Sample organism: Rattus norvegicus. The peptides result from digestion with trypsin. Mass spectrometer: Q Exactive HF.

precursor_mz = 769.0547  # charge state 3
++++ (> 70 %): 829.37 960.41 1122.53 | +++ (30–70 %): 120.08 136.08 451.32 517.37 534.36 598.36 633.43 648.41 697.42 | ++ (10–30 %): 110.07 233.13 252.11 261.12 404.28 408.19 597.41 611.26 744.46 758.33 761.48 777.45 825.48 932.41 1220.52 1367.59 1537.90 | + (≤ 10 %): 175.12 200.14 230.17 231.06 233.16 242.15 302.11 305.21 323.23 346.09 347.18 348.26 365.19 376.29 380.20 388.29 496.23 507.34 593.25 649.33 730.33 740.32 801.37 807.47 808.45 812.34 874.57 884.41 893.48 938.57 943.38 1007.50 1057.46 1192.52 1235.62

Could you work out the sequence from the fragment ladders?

The precursor at m/z 769.0547 with charge 3+ has a neutral mass of 2304.142 Da.

Reading from the C-terminal end, the y series starts at water plus a proton (19.018):
y1 451.32: +432.30 = K(+304.21)
y2 598.36: +147.04 = M(+15.99)
y3 697.42: +99.06 = V
y4 825.48: +128.06 = Q
y5 938.57: +113.09 = L/I
Last y ion to MH+: 1366.58 = an unread stretch

b-ion ladder, read starting at the N-terminus, from a single proton (1.007):
b2 252.11: +251.10 = maybe H + N; order not shown
b3 365.19: +113.08 = L/I
b4 496.23: +131.04 = M
b5 611.26: +115.03 = D
b6 758.33: +147.07 = F
b7 829.37: +71.04 = A
b8 960.41: +131.04 = M
b9 1057.46: +97.05 = P
b10 1220.52: +163.06 = Y
b11 1367.59: +147.07 = F

Combined: <gap 251.10>LMDFAMPYFLQVM[Oxidation]K[TMTpro]. These steps give only the mass of each gap. Mass does not tell L from I, so L stands for either.

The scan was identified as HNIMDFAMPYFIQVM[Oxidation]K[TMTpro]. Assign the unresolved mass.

- HN: calculated 251.102, observed 251.10
Total: 2304.143 Da calculated, 2304.142 Da from the precursor.

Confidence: 0.99
Explained peaks: y1 +K[TMTpro] = 451.32, y2 +M[Oxidation] = 598.36, y3 +V = 697.42, y4 +Q = 825.48, y5 +I = 938.57, b2 +HN = 252.11, b3 +I = 365.19, b4 +M = 496.23, b5 +D = 611.26, b6 +F = 758.33, b7 +A = 829.37, b8 +M = 960.41, b9 +P = 1057.46, b10 +Y = 1220.52, b11 +F = 1367.59, y2-CH4SO = 534.36, y3-CH4SO = 633.43, y4-CH4SO = 761.48, y4-H2O = 807.47, y4-NH3 = 808.45, y5-CH4SO = 874.57, b3-H2O = 347.18, b5-H2O = 593.25, b6-H2O = 740.32, b7-NH3 = 812.34, b8-NH3 = 943.38, a6 = 730.33, a7 = 801.37, a8 = 932.41, a10 = 1192.52, int PY-CO = 233.13, int IQ = 242.15, int PY = 261.12, int PYF = 408.19, int PYFIQ = 649.33, H immonium = 110.07, F immonium = 120.08, Y immonium = 136.08, tag ion = 305.21